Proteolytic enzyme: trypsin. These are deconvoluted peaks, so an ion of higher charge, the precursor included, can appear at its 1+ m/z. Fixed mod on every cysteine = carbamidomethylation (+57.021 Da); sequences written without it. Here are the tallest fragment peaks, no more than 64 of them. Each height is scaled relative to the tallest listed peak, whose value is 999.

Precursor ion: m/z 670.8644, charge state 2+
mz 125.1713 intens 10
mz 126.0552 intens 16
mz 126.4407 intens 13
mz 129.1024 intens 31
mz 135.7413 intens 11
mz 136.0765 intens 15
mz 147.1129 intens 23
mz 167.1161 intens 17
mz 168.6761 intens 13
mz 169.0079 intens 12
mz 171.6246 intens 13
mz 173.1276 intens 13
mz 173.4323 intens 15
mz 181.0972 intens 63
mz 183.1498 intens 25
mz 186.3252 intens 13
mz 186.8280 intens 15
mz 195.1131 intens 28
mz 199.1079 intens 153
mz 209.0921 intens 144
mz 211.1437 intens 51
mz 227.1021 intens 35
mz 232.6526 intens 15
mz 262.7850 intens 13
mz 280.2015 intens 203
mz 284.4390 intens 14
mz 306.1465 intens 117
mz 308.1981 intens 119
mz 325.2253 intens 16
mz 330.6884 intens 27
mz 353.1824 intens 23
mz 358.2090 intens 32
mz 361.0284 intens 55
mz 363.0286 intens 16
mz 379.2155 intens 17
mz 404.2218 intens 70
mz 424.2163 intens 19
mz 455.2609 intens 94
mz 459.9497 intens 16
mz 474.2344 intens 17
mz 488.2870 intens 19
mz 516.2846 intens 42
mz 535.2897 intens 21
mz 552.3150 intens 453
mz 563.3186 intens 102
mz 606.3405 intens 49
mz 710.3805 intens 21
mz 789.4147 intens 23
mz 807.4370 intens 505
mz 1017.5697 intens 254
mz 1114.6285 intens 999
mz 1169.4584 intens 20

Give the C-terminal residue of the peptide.
It is lysine (K).

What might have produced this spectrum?
EPPPLPSAPPPNK 99%

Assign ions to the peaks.
129.1024 -> y1-H2O, 147.1129 -> y1, 167.1161 -> int(PP-CO), 183.1498 -> int(PL-CO), 195.1131 -> int(PP), 199.1079 -> a2, 209.0921 -> b2-H2O, 211.1437 -> int(PL), 227.1021 -> b2, 306.1465 -> b3-H2O, 308.1981 -> int(PPL), 353.1824 -> int(PSAP), 358.2090 -> y3, 404.2218 -> y8^2, 455.2609 -> y4, 516.2846 -> b5-H2O, 535.2897 -> y5-NH3, 552.3150 -> y5, 563.3186 -> int(PPLPSA), 606.3405 -> y12^2, 710.3805 -> y7, 789.4147 -> b8, 807.4370 -> y8, 1017.5697 -> y10, 1114.6285 -> y11

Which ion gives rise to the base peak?
The ion at m/z 1114.6285 is y11, corresponding to the last 11 residues (PPLPSAPPPNK), charge 1+.

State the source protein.
Tetratricopeptide repeat protein 14 homolog isoform X1 (LOC118273012, A0A9R0D9L1, Spodoptera frugiperda), residues 845 to 857 (other genes whose proteins hold it: 3).